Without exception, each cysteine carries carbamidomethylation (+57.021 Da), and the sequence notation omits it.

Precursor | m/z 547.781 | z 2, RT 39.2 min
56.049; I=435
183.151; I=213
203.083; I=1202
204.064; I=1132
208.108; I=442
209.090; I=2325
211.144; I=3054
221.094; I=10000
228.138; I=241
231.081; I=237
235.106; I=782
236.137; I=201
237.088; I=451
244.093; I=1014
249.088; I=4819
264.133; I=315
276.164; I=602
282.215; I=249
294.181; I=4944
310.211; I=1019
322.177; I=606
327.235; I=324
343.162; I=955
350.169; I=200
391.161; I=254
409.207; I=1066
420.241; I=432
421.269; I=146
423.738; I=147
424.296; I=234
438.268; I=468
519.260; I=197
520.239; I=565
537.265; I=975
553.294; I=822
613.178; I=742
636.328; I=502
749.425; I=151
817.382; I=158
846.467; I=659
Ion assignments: 294.181 y2; 409.207 y3; 537.265 y4; 636.328 y5; 749.425 y6; 846.467 y7; 423.738 y7(2+); 249.088 b2; 519.260 y4-H2O; 520.239 y4-NH3; 231.081 b2-H2O; 221.094 a2; 183.151 internal-PL-CO; 211.144 internal-PL; 244.093 internal-QD; 310.211 internal-PLV; 343.162 internal-VQD; 391.161 internal-QDF; 438.268 internal-PLVQ; 553.294 internal-PLVQD
Candidate sequences:
1) M[+15.9949]TPLVQDFK (confident)
PTMs: oxidation on M1
Chemical formula: C49H79N11O15S
Bond coverage: 6 of 8
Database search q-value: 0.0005
Precursor neutral mass: 1093.547 Da

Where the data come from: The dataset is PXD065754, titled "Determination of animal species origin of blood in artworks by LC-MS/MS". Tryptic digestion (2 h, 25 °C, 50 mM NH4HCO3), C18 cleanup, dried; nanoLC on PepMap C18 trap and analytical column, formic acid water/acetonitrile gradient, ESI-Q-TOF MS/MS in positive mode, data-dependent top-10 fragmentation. Recorded for this sample: extract: tryptic peptide digest. The peptides result from digestion with trypsin. Acquisition was done on timsTOF HT.